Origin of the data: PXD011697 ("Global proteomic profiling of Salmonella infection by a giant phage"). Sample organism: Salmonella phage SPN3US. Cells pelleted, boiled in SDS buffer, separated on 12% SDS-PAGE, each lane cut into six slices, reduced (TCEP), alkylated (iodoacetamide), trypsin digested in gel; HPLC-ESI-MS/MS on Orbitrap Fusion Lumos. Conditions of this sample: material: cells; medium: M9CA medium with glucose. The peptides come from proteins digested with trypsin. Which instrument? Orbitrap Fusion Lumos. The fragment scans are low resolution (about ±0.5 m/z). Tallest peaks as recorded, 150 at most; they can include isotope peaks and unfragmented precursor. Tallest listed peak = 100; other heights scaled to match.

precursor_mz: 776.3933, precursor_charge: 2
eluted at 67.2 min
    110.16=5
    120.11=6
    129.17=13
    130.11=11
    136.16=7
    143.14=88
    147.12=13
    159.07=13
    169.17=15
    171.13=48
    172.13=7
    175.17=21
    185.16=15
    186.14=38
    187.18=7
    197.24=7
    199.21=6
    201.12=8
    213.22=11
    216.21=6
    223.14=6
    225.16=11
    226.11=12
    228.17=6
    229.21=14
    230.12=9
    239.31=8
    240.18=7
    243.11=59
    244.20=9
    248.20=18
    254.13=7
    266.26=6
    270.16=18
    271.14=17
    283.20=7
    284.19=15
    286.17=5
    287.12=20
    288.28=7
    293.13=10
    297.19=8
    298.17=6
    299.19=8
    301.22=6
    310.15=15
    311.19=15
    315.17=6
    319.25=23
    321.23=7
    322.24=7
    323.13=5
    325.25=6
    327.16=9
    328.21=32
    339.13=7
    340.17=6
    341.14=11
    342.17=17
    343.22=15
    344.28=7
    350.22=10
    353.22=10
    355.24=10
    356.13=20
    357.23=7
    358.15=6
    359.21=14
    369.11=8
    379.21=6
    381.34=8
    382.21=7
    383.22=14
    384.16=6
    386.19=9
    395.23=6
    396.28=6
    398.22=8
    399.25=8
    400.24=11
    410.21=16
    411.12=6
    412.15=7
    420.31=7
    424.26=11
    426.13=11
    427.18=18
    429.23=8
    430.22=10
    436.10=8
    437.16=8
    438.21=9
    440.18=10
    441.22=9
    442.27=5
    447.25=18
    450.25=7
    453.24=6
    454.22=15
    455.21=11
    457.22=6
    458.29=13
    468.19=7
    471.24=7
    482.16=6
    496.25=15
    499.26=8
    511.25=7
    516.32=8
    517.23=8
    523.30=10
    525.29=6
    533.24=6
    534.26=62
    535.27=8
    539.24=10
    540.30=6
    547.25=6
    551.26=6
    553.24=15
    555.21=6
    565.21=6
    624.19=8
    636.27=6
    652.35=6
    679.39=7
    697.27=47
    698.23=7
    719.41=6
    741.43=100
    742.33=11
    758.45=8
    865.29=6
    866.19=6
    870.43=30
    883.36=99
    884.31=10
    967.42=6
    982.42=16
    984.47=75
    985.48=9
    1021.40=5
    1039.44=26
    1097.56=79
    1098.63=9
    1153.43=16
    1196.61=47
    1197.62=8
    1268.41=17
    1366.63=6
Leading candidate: GILDNGVWYSQATK
Confidence: very strong
Elemental formula: C70H106N18O22
Error: -0.6 ppm
Explained intensity: 31%
Backbone bonds with an ion: 12 of 13
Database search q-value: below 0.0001
Species: Salmonella phage
Interpreted peaks:
y(1)-18	129.17
imm(Y)	136.16
a(2)	143.14
y(1)	147.12
imm(W)	159.07
b(2)	171.13
y(2)	248.20
b(3)-18	266.26
b(3)	284.19
y(3)-18	301.22
y(3)	319.25
y(4)-18	429.23
y(4)-17	430.22
y(4)	447.25
b(5)-17	496.25
y(5)-18	516.32
y(5)-17	517.23
y(5)	534.26
y(5) iso1	535.27
b(6)-17	553.24
b(7)-17	652.35
y(6)-18	679.39
y(6)	697.27
y(6) iso1	698.23
y(7)	883.36
y(7) iso1	884.31
y(8)	982.42
y(9)-18	1021.40
y(9)	1039.44
y(10)	1153.43
y(11)	1268.41